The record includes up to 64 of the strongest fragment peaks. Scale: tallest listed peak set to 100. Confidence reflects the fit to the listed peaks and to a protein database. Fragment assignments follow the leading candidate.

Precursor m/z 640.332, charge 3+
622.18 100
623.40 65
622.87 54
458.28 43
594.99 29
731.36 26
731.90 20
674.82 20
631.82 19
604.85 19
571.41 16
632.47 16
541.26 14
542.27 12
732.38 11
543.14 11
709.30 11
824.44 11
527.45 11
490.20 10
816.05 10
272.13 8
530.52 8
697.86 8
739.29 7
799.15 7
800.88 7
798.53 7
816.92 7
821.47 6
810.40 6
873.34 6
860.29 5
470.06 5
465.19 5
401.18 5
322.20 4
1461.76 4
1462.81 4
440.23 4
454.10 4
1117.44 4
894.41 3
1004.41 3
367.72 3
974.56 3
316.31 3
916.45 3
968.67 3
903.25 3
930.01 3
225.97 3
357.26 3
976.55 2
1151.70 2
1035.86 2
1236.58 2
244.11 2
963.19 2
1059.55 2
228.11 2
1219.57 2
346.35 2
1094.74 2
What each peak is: 458.28: y(3) | 731.36: b(12)²⁺ | 674.82: b(11)²⁺ | 571.41: y(4) | 824.44: b(13)²⁺ | 272.13: y(2) | 530.52: y(8)²⁺ | 798.53: y(6) | 860.29: b(7) | 1461.76: b(12) | 1462.81: b(12) isotope | 440.23: y(3)-H2O | 974.56: b(8) | 357.26: b(3) | 1059.55: y(8)
Putative peptide: LENEFVQNFNILWPR (prob. 90%)
Elemental formula: C90H131N23O24

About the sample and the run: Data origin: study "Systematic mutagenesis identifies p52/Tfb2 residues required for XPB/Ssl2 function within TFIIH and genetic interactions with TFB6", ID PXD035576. Sample species: Saccharomyces cerevisiae. The sample: material: Rad3-protein A immunoprecipitate (TFIIH) from whole-cell extract; medium: CSM minus leucine; extract: IgG pull-down, TEV elution, trypsin digest. Proteins were proteolysed with trypsin. The mass spectrometer used for acquisition was Orbitrap Eclipse. MS2 resolution: low (0.5 m/z tolerance).